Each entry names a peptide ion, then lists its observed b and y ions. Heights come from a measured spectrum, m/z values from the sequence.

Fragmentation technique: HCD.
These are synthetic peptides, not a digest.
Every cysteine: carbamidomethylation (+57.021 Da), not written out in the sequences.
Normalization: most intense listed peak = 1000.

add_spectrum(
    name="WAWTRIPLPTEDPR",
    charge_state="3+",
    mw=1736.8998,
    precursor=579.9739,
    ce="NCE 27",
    ions=[(175.119, 20, "y1"), (258.124, 120, "b2"), (272.172, 1000, "y2"), (351.180, 10, "b5^2"), (357.674, 90, "y6^2"), (407.722, 30, "b6^2"), (456.248, 90, "b7^2"), (512.790, 30, "b8^2"), (617.289, 30, "y5"), (647.859, 50, "y11^2"), (701.352, 20, "b5"), (714.342, 280, "y6"), (733.875, 20, "b12^2"), (740.899, 260, "y12^2"), (776.418, 110, "y13^2"), (814.436, 60, "b6"), (827.426, 10, "y7"), (924.479, 30, "y8"), (1024.573, 170, "b8")]
)

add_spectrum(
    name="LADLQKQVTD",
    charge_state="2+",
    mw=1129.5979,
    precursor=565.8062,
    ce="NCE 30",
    ions=[(134.045, 140, "y1"), (185.128, 640, "b2"), (235.092, 1000, "y2"), (300.155, 840, "b3"), (334.161, 50, "y3"), (399.229, 150, "b7^2"), (413.239, 110, "b4"), (448.764, 30, "b8^2"), (462.219, 50, "y4"), (499.287, 180, "b9^2"), (541.298, 150, "b5"), (590.314, 370, "y5"), (669.393, 120, "b6"), (718.373, 290, "y6"), (797.452, 380, "b7"), (831.457, 130, "y7"), (896.520, 370, "b8"), (946.484, 370, "y8"), (1017.521, 150, "y9")]
)

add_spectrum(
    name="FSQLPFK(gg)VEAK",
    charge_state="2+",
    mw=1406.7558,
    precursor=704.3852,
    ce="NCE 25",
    ions=[(147.113, 30, "y1"), (218.150, 30, "y2"), (235.108, 30, "b2"), (347.193, 30, "y3"), (363.166, 300, "b3"), (446.261, 40, "y4"), (466.764, 80, "y7^2"), (476.250, 180, "b4"), (523.306, 20, "y8^2"), (587.335, 60, "y9^2"), (630.851, 60, "y10^2"), (688.399, 30, "y5"), (835.467, 30, "y6"), (932.520, 1000, "y7"), (962.509, 20, "b7"), (1045.604, 150, "y8"), (1061.578, 20, "b8"), (1173.663, 30, "y9"), (1190.620, 10, "b9"), (1261.658, 10, "b10")]
)

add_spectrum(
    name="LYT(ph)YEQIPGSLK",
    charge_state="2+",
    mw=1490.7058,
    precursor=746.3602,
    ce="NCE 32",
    ions=[(147.113, 40, "y1"), (260.197, 40, "y2"), (277.155, 80, "b2"), (347.229, 30, "y3"), (404.250, 40, "y4"), (458.169, 70, "b3"), (501.303, 1000, "y5"), (517.779, 10, "y9^2"), (614.387, 140, "y6"), (742.446, 140, "y7"), (750.275, 10, "b5"), (871.488, 240, "y8"), (878.333, 10, "b6"), (1034.552, 160, "y9"), (1215.566, 20, "y10")]
)

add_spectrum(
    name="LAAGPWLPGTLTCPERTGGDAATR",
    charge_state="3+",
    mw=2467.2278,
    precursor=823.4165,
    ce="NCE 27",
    ions=[(185.128, 40, "b2"), (313.187, 20, "b4"), (418.241, 50, "y4"), (596.319, 50, "b6"), (709.403, 60, "b7"), (752.862, 10, "y14^2"), (831.897, 30, "y16^2"), (880.423, 1000, "y17^2"), (936.965, 90, "y18^2"), (1030.005, 30, "y19^2"), (1078.531, 80, "y20^2"), (1107.042, 40, "y21^2"), (1142.561, 30, "y22^2")]
)

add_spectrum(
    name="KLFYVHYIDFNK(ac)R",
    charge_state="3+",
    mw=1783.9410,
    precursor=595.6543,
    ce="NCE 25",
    ions=[(242.186, 50, "b2"), (394.726, 260, "b6^2"), (459.267, 50, "y3"), (476.258, 300, "b7^2"), (499.259, 80, "y7^2"), (532.800, 120, "b8^2"), (567.788, 180, "y8^2"), (590.313, 760, "b9^2"), (606.336, 170, "y4"), (617.322, 100, "y9^2"), (651.386, 90, "b5"), (698.854, 160, "y10^2"), (721.363, 440, "y5"), (772.388, 1000, "y11^2"), (788.445, 220, "b6"), (828.930, 960, "y12^2"), (834.447, 370, "y6"), (951.509, 20, "b7"), (997.510, 280, "y7"), (1134.569, 60, "y8")]
)

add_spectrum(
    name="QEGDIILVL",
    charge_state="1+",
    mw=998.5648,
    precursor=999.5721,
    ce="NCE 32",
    ions=[(231.170, 86, "y2"), (258.108, 296, "b2"), (315.130, 123, "b3"), (430.157, 1000, "b4"), (543.241, 988, "b5"), (656.325, 704, "b6"), (769.409, 333, "b7"), (868.477, 111, "b8")]
)

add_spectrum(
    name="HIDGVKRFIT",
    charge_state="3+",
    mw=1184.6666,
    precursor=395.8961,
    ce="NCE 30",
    ions=[(120.066, 1000, "y1"), (251.150, 354, "b2"), (366.177, 253, "b3"), (403.735, 304, "b7^2"), (410.756, 266, "y7^2"), (423.199, 304, "b4"), (468.269, 139, "y8^2"), (477.269, 279, "b8^2"), (522.267, 101, "b5"), (524.811, 165, "y9^2"), (533.811, 240, "b9^2"), (536.319, 228, "y4"), (664.414, 405, "y5")]
)

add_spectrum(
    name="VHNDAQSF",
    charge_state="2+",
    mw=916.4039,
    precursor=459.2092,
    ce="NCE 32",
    ions=[(166.086, 1000, "y1"), (233.606, 50, "b4^2"), (237.135, 370, "b2"), (253.118, 440, "y2"), (269.124, 70, "b5^2"), (351.178, 90, "b3"), (466.204, 260, "b4"), (537.242, 400, "b5"), (567.241, 40, "y5"), (665.300, 210, "b6"), (752.332, 50, "b7")]
)

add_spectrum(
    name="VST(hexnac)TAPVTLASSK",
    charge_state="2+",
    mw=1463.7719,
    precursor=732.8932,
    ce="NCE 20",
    ions=[(187.108, 130, "b2"), (234.145, 10, "y2"), (321.177, 40, "y3"), (392.214, 40, "y4"), (401.737, 10, "y8^2"), (437.256, 10, "y9^2"), (505.298, 20, "y5"), (592.282, 10, "b4"), (606.346, 50, "y6"), (639.843, 440, "y11^2"), (663.320, 20, "b5"), (802.467, 1000, "y8"), (873.504, 180, "y9"), (974.552, 120, "y10"), (1278.679, 20, "y11")]
)

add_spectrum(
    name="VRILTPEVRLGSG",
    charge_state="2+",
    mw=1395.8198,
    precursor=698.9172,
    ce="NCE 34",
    ions=[(163.071, 110, "y2"), (220.093, 61, "y3"), (256.177, 415, "b2"), (333.177, 37, "y4"), (340.726, 24, "b6^2"), (369.261, 73, "b3"), (405.248, 37, "b7^2"), (407.725, 61, "y8^2"), (454.782, 37, "b8^2"), (458.248, 24, "y9^2"), (482.345, 110, "b4"), (489.278, 49, "y5"), (532.832, 305, "b9^2"), (571.332, 12, "y11^2"), (583.393, 281, "b5"), (588.346, 1000, "y6"), (617.885, 37, "b11^2"), (649.383, 122, "y12^2"), (661.401, 61, "b12^2"), (717.389, 24, "y7"), (809.488, 841, "b7"), (814.442, 720, "y8"), (908.556, 110, "b8"), (915.489, 329, "y9"), (1028.573, 378, "y10"), (1141.658, 537, "y11")]
)

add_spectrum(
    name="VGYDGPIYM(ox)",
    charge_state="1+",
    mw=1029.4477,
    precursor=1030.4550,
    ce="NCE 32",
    ions=[(157.097, 20, "b2"), (166.053, 130, "y1"), (320.160, 40, "b3"), (329.117, 1000, "y2"), (435.187, 130, "b4"), (442.201, 30, "y3"), (492.209, 80, "b5"), (539.253, 450, "y4"), (589.262, 80, "b6"), (596.275, 240, "y5"), (702.346, 150, "b7"), (711.302, 30, "y6"), (865.409, 40, "b8"), (874.365, 20, "y7")]
)